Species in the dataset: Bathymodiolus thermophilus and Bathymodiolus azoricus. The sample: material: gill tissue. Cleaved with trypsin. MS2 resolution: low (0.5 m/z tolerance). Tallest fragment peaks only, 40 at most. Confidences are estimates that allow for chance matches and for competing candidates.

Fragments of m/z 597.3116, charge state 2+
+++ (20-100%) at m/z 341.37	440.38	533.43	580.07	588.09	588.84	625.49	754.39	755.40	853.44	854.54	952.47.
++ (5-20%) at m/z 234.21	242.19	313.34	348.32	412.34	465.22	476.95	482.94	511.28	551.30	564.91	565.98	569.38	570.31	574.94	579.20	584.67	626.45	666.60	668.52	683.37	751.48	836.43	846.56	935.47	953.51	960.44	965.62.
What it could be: {"GAIVVENYNSK": 0.99}
Modifications: none; Chemical formula: C52H84N14O18; Matched intensity: 78%; Observed mass: 1192.609 Da; Stretches of unproven order: G1-A2, S10-K11
Labelled peaks:
754.39	y6
853.44	y7
588.09	parent-H2O²⁺
625.49	y5
952.47	y8
440.38	b5
341.37	b4
854.54	y7 isotope
755.40	y6 isotope
533.43	y9²⁺
953.51	y8 isotope
242.19	b3
569.38	b6
836.43	y7-NH3
348.32	y3
511.28	y4
313.34	y5²⁺ or a4
412.34	a5
960.44	b9
846.56	b8
476.95	y8²⁺
626.45	y5 isotope
683.37	b7
551.30	b6-H2O
570.31	b6 isotope
234.21	y2
935.47	y8-NH3